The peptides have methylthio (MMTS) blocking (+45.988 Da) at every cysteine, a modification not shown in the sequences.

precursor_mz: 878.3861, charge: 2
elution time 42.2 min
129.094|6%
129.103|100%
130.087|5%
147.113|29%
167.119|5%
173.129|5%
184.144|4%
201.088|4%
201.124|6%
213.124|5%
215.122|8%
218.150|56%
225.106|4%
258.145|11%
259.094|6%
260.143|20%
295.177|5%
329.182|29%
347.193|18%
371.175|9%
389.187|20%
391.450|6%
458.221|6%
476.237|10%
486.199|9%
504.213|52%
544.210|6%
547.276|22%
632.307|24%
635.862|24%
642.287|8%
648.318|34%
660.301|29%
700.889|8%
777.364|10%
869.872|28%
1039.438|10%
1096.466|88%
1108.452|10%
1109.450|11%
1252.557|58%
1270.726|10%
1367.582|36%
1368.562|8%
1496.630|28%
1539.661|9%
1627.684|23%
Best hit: KMEDGVGCLETAEEAK - 99%
Stretches of unproven order: K1-M2, G5-V6, C8-L9
Interpreted peaks: 129.10 y1-H2O, 1096.47 y10, 1252.56 y12, 218.15 y2, 504.21 b4, 1367.58 y13, 648.32 y6, 147.11 y1, 660.30 b6, 329.18 y3-H2O, 1496.63 y14, 869.87 precursor-NH3++, 632.31 a6, 547.28 y5, 260.14 b2, 389.19 b3, 347.19 y3, 1109.45 b10 isotope, 476.24 y4, 777.36 y7, 1108.45 b10, 1039.44 y9, 486.20 b4-H2O, 371.18 b3-H2O, 642.29 b6-H2O, 458.22 y4-H2O, 544.21 b5-NH3, 201.12 y2-NH3, 259.09 int EE, 130.09 y1-NH3, 201.09 int AE

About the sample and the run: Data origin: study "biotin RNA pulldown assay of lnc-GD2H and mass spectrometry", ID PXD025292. Sample species: Mus musculus. Sample details: strain: C2C12; material: myoblast cell protein extract; treatment: biotinylated lnc-GD2H RNA pulldown; extract: streptavidin RNA pulldown, excised gel band. The sample was digested using trypsin. These spectra were measured on Q Exactive.